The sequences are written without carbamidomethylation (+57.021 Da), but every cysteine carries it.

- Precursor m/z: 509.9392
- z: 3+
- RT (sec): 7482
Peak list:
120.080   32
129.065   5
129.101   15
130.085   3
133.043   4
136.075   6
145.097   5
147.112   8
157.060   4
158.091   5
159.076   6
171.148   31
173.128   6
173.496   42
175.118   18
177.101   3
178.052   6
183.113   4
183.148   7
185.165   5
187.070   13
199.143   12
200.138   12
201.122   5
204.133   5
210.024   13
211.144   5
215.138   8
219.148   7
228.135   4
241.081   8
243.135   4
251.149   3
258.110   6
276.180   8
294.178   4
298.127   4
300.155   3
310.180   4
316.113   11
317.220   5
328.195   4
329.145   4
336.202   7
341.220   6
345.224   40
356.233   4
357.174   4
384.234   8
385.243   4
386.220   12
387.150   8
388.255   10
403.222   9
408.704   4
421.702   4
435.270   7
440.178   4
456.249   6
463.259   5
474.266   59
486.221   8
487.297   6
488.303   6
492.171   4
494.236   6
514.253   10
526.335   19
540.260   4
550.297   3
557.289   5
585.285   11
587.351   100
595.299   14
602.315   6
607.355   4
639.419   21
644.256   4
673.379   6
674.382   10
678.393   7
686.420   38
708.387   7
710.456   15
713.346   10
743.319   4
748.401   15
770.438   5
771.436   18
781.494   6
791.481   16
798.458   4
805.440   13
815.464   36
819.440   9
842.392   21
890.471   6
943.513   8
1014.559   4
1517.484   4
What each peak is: 175.118 y1 | 345.224 y3 | 474.266 y4 | 587.351 y5 | 294.178 y5++ | 686.420 y6 | 815.464 y7 | 943.513 y8 | 1014.559 y9 | 199.143 b2 | 514.253 b5 | 585.285 b6 | 713.346 b7 | 842.392 b8 | 158.091 y1-NH3 | 328.195 y3-NH3 | 456.249 y4-H2O | 463.259 y8-H2O++ | 171.148 a2 | 557.289 a6 | 300.155 int LEG | 316.113 int GEE | 329.145 int EAQ | 357.174 int QEV | 387.150 int GEEA
Candidate: VVGEEAQEVLEGLR (99%)
PTMs: none
Monoisotopic mass: 1526.7940 Da
Precursor mass error: +1.1 ppm
Explained intensity: 43%
Protein match: Apolipoprotein B receptor (Apobr, Q8VBT6)
Order not fixed by the main ion series: G3-E5, G12-L13
Probable co-eluting peptide: KGGLIGLAACSIALGK/3 at m/z 510.30, with 147.112 y1 | 204.133 y2 | 317.220 y3 | 388.255 y4 | 526.335 b6 | 639.419 b7 | 710.456 b8 | 748.401 y7 | 781.494 b9 | 819.440 y8 | 890.471 y9

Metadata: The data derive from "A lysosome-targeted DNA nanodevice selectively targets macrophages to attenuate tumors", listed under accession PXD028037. The origin of the sample is Mus musculus. Protein digestion was performed with trypsin. MS/MS on Orbitrap Fusion Lumos, fragmentation by HCD.